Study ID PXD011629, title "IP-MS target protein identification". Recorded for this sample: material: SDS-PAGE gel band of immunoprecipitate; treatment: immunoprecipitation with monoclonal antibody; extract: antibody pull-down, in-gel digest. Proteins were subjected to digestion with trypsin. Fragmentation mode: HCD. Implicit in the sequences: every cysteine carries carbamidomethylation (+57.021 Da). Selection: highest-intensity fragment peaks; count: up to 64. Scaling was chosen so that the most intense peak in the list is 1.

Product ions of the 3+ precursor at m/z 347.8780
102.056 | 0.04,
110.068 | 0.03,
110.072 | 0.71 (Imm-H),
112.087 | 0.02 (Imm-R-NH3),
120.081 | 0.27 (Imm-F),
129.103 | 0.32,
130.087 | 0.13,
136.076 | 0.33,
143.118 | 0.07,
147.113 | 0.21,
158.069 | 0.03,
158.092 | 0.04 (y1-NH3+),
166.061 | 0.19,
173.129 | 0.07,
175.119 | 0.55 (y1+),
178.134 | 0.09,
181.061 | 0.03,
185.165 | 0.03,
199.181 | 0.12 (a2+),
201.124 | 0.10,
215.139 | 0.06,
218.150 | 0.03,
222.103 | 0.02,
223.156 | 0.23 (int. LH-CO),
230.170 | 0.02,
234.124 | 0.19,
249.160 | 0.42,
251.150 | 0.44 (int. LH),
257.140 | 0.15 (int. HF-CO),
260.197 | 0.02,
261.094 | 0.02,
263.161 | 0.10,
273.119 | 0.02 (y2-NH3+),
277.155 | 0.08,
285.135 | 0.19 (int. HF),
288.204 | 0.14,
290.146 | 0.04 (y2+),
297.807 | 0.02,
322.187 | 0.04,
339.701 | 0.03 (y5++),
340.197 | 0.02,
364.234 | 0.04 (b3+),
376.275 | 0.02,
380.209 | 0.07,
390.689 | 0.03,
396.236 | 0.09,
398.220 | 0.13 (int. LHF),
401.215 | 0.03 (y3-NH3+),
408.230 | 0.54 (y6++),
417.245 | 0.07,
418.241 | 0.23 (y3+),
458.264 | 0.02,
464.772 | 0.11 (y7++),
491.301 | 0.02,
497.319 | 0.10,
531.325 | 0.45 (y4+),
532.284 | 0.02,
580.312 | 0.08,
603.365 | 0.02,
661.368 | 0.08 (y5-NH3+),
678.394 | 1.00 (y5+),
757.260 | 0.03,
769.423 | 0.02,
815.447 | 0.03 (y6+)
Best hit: ILHFIKDR
Assignment confidence: 99%
Could also be: none
Mods: none
Molecular formula: C49H80N14O11
Error: -0.9 ppm
Share of listed intensity explained: 61%
Backbone bonds with an ion: 7 of 7
From protein: Tetratricopeptide repeat protein 13 (TTC13, Q8NBP0)
Location: 620-627
Observed mass: 1040.612 Da
Stretches of unproven order: none